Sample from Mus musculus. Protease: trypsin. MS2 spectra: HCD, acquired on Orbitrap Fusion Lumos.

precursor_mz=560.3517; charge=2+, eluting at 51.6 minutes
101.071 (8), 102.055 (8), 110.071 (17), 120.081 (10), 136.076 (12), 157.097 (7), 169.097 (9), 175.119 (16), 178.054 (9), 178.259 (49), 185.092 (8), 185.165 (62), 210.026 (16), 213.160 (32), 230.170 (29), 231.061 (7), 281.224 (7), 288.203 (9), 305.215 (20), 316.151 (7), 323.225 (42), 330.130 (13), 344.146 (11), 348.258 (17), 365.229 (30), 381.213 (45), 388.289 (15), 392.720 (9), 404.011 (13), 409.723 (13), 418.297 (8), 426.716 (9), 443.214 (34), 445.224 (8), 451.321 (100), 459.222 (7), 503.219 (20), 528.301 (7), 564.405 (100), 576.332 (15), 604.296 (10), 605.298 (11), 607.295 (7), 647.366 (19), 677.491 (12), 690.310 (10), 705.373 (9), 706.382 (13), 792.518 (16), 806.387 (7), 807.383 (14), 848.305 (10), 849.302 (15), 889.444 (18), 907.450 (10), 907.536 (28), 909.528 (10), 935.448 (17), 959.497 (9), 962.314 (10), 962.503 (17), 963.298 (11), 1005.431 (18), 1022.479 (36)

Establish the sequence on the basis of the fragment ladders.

Precursor at m/z 560.3517 and 2+, hence neutral mass 1118.689 Da.

The y series goes from the C-terminus, and its starting value is water plus a proton (19.018):
y1 451.321: +432.303 = K(+304.21)
y2 564.405: +113.084 = L/I
y3 677.491: +113.086 = L/I
y4 792.518: +115.027 = D
y5 907.536: +115.018 = D
Taking the last y ion from MH+ leaves 212.16 = maybe L/I + V; order not shown

b ladder (N-terminus first), start = proton (1.007):
b2 213.160: +212.153 = maybe L/I + V; order not shown
b4 443.214: +230.054 = perhaps D + D
End of the b ladder to MH+ - H2O: 658.47 = unidentified residues

From these steps alone: [212.153 Da]DDLLK(+304.21). Mass does not tell L from I, so L stands for either.

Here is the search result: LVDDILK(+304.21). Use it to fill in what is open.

- LV: calculated 212.152, observed 212.153
Calculated mass 1118.687 Da; observed 1118.689 Da.

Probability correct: 98%
Fragment assignments: 451.321 y1, 564.405 y2, 677.491 y3, 792.518 y4, 907.536 y5, 213.160 b2, 443.214 b4, 185.165 a2, 330.130 internal VDD, 344.146 internal DDI, 305.215 whole tag